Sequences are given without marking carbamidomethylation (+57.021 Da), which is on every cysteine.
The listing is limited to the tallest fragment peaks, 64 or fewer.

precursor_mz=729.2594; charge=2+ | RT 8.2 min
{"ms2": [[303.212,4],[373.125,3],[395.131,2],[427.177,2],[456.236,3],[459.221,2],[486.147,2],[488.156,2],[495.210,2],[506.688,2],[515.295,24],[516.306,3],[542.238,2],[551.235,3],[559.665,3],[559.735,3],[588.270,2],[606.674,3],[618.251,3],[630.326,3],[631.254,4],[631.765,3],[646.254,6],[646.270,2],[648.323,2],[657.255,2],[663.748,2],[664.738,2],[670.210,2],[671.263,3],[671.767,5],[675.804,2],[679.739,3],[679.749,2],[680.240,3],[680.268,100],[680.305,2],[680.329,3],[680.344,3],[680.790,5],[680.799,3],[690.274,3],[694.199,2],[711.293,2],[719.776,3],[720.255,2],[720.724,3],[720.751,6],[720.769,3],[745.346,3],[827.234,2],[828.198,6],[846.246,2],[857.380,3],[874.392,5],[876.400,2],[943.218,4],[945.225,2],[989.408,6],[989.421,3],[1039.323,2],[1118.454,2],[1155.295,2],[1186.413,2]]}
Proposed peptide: S[Phospho]GDEDEDDPDKR
How sure: 0.99
Mods: phosphorylation on S1
Elemental formula: C52H81N16O31P
Precursor error: +3.5 ppm
Share of listed intensity explained: 57%
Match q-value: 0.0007
Organism: Homo sapiens
Neutral mass: 1456.504 Da
Peptide ends: one end was not made by the enzyme
Stretches of unproven order: S1-D3, P9-D10, K11-R12
Peaks accounted for: [(303.212, "y2"), (515.295, "y4"), (630.326, "y5"), (745.346, "y6"), (874.392, "y7"), (989.421, "y8"), (495.210, "y8++"), (1118.454, "y9"), (559.735, "y9++"), (828.198, "b7"), (943.218, "b8"), (1155.295, "b10"), (857.380, "y7-NH3"), (486.147, "b5-H3PO4"), (680.268, "prec-H3PO4++"), (720.255, "prec-H2O++"), (720.751, "prec-NH3++")]

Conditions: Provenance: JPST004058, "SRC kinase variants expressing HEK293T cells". In terms of species, the sample is from Homo sapiens. The digest was prepared with trypsin.